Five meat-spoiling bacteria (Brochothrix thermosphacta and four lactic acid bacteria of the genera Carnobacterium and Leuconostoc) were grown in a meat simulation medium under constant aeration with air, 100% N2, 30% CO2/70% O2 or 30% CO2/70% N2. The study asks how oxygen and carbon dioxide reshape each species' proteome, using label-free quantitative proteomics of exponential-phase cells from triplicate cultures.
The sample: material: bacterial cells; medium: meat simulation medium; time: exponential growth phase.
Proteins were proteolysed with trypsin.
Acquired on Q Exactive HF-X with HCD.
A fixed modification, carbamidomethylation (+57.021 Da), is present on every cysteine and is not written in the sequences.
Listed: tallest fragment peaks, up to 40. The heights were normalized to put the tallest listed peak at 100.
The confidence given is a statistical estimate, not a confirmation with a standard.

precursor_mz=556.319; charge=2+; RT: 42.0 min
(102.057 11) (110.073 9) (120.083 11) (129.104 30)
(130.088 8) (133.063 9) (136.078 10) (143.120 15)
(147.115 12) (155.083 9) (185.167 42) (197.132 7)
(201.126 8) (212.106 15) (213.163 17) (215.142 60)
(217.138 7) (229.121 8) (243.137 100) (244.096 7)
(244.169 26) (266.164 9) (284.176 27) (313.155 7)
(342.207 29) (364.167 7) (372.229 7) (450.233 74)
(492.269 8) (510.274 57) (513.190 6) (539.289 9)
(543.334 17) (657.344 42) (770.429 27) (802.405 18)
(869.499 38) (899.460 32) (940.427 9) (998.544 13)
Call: IEVIFPEHK - secure, 99%
Elemental formula: C53H82N12O14
Monoisotopic mass: 1110.6073 Da
Share of listed intensity explained: 66%
Bonds covered: 7 of 8
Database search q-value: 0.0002
Observed mass: 1110.623 Da
Order not shown by the fragments: P6-E7
What each peak is:
(102.057 11)(immonium E) (110.073 9)(immonium H) (120.083 11)(immonium F) (129.104 30)(y1-H2O+)
(130.088 8)(y1-NH3+) (133.063 9)(unknown) (136.078 10)(unknown) (143.120 15)(unknown)
(147.115 12)(y1+) (155.083 9)(unknown) (185.167 42)(int VI-CO) (197.132 7)(unknown)
(201.126 8)(int EV-CO) (212.106 15)(unknown) (213.163 17)(int VI) (215.142 60)(a2+)
(217.138 7)(unknown) (229.121 8)(int EV) (243.137 100)(b2+) (244.096 7)(unknown)
(244.169 26)(unknown) (266.164 9)(y2-H2O+) (284.176 27)(y2+) (313.155 7)(unknown)
(342.207 29)(b3+) (364.167 7)(int PEH) (372.229 7)(unknown) (450.233 74)(unknown)
(492.269 8)(unknown) (510.274 57)(y4+) (513.190 6)(unknown) (539.289 9)(unknown)
(543.334 17)(unknown) (657.344 42)(y5+) (770.429 27)(y6+) (802.405 18)(unknown)
(869.499 38)(y7+) (899.460 32)(unknown) (940.427 9)(unknown) (998.544 13)(y8+)